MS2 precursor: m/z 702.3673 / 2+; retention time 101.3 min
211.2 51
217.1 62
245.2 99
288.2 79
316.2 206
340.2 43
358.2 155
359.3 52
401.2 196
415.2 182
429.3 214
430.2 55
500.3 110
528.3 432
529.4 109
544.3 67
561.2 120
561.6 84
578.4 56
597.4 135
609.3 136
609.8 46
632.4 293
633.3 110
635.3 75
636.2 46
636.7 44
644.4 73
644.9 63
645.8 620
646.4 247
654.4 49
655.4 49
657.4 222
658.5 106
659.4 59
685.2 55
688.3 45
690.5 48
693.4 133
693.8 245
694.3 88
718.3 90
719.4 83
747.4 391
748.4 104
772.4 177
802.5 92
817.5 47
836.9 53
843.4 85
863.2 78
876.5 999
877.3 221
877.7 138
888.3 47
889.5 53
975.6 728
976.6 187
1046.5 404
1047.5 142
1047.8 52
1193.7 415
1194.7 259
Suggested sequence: LPFAVEDAC(+57.02)LLR
How sure: 0.99
Competing matches: none
Modified residues: carbamidomethylation on C9; Theoretical neutral mass: 1402.7279 Da; Precursor error: -5.6 ppm; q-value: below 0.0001; Precursor neutral mass: 1402.720 Da; Stretches of unproven order: C9-L10, L11-R12
Annotated peaks:
211.2 b2
288.2 y2
340.2 b3-H2O
358.2 b3
359.3 b3 M+1
401.2 y3 or a4
429.3 b4
430.2 b4 M+1
500.3 a5
528.3 b5
529.4 b5 M+1
544.3 y4-NH3
561.2 y4
597.4 y10++
632.4 y5
633.3 y5 M+1
645.8 y11++
657.4 b6
658.5 b6 M+1
693.4 precursor-H2O++
747.4 y6
748.4 y6 M+1
772.4 b7
843.4 b8
876.5 y7
877.3 y7 M+1
975.6 y8
976.6 y8 M+1
1046.5 y9
1047.5 y9 M+1
1193.7 y10
1194.7 y10 M+1

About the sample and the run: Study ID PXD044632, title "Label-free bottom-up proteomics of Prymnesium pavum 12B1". Species: Prymnesium parvum. Recorded for this sample: strain: 12B1; material: lyophilized cell pellet; extract: tryptic peptides (urea/SDS lysate). Protein digestion was performed with trypsin. Spectra were recorded on Orbitrap Fusion using CID fragmentation. The fragment scans are low resolution (about ±0.5 m/z).